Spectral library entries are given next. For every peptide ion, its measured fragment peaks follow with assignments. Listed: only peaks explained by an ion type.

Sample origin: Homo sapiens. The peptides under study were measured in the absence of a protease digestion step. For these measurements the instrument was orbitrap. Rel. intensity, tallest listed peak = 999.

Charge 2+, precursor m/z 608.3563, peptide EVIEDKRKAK
(84.08 32) "immonium K-NH3"
(86.10 56) "immonium L/I"
(129.10 49) "y1-H2O"
(147.11 31) "y1"
(201.12 120) "a2"
(211.11 20) "b2-H2O"
(218.15 14) "y2"
(229.12 112) "b2"
(358.16 15) "int. IED"
(485.30 17) "y8-H2O++"
(485.80 28) "y8-NH3++"
(499.79 10) "b8++"
(502.35 21) "y4"
(526.30 16) "b9-H2O++"
(543.84 40) "y9++"
(630.44 104) "y5"
(745.48 60) "y6"
(874.51 143) "y7"
(987.60 383) "y8"
(1069.61 184) "b9"
(1215.71 999) "precursor"
Conf.: 99%